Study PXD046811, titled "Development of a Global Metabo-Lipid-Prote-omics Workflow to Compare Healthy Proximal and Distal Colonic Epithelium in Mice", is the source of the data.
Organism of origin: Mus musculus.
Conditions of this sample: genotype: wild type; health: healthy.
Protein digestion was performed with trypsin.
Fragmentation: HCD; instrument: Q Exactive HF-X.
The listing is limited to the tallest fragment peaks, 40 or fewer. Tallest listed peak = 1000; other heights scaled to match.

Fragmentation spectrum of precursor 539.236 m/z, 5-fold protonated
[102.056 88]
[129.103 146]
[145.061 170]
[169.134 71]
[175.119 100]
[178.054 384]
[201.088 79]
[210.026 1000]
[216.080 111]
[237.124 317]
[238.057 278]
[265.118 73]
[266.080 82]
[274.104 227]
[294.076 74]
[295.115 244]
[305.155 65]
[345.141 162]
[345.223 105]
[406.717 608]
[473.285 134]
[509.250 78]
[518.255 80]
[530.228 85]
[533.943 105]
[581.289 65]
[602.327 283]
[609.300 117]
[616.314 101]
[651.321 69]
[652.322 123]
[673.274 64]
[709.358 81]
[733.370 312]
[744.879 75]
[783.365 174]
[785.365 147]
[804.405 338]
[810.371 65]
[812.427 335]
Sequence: HHDDPEKEQDNPEDPVNSPYSSR (low, 60%)
Measured neutral mass: 2691.144 Da
Peak labels: {"102.056": "imm(E)", "175.119": "y1", "305.155": "y5^2+", "609.300": "y5", "673.274": "b11^2+", "810.371": "y7"}
Apparently also in the isolation window: SGEAMEQGLR, 2+, precursor 539.25. Ions: b2 145.061, b3 274.104, b4 345.141, y3 345.223, y4 473.285, y5 602.327, y6 733.370, y7 804.405